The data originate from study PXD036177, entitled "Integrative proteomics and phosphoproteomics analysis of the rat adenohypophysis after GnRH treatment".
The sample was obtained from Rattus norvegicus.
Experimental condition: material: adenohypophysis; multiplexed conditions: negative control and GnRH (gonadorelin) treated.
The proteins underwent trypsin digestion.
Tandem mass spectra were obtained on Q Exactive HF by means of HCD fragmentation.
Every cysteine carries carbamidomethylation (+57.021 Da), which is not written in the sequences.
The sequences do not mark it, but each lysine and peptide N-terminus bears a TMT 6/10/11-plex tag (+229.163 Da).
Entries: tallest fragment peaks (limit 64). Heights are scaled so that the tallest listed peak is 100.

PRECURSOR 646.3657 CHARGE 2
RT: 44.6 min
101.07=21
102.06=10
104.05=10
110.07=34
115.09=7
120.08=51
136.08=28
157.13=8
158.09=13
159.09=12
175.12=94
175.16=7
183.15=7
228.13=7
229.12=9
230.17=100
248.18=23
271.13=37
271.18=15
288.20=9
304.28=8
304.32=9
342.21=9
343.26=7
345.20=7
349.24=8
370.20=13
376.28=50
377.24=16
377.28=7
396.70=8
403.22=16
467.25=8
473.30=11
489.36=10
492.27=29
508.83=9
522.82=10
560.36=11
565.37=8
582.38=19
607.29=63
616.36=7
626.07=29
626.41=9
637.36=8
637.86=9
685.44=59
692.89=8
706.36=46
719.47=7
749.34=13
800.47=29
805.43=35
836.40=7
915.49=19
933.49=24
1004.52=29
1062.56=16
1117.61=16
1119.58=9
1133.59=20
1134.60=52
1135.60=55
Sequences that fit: {"FDDVVQAIR": 0.99}
Calculated monoisotopic mass: 1290.7135 Da
Bonds covered: 8 of 8
Organism: Rattus norvegicus
Neutral mass: 1290.717 Da
What each peak is: 175.12 -> y1 | 288.20 -> y2 | 685.44 -> y6 | 800.47 -> y7 | 915.49 -> y8 | 377.24 -> b1 | 492.27 -> b2 | 607.29 -> b3 | 706.36 -> b4 | 805.43 -> b5 | 933.49 -> b6 | 1004.52 -> b7 | 1117.61 -> b8 | 158.09 -> y1-17 | 271.18 -> y2-17 | 342.21 -> y3-17 | 349.24 -> a1 | 637.36 -> p-18^2 | 637.86 -> p-17^2 | 228.13 -> int. VQ | 101.07 -> imm. Q | 120.08 -> imm. F | 230.17 -> tag ion